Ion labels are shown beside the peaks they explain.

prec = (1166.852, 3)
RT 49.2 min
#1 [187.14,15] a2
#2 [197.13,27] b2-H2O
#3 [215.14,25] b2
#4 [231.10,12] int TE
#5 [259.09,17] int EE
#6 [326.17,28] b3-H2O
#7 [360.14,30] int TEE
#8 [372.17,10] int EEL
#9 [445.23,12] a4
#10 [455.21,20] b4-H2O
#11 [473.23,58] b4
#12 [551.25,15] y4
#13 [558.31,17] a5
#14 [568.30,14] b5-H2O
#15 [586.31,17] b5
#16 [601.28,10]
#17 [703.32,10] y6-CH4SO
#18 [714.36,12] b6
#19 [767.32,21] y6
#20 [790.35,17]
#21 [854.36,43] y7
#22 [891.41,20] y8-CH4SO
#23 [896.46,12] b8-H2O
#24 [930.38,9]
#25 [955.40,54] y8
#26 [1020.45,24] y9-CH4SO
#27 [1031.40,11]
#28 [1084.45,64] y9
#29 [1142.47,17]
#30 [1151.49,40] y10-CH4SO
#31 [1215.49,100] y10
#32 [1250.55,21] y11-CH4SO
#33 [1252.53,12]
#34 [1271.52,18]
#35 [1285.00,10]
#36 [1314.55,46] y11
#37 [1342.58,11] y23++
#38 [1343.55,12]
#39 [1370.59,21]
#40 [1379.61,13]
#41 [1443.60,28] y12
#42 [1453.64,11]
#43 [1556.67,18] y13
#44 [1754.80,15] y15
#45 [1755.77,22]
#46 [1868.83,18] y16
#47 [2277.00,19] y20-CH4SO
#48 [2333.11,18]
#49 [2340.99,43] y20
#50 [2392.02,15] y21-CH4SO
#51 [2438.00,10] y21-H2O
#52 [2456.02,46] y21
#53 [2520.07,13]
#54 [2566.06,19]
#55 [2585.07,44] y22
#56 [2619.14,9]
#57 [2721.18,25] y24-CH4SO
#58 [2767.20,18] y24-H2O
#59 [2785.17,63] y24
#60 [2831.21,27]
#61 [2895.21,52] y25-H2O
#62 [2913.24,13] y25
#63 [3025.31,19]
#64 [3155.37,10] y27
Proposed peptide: LTEELQTVEN[+0.9840]GYHDNPTLEVMETSSEM[+15.9949]QEK (confidence 0.95)
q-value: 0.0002 | Order taken from the database: L1-T2, G11-D14, P16-T17, S25-E26, M27-K30

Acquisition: Sample: Homo sapiens. Experimental condition: material: laser-microdissected glomeruli (FFPE kidney biopsy). Digest: trypsin.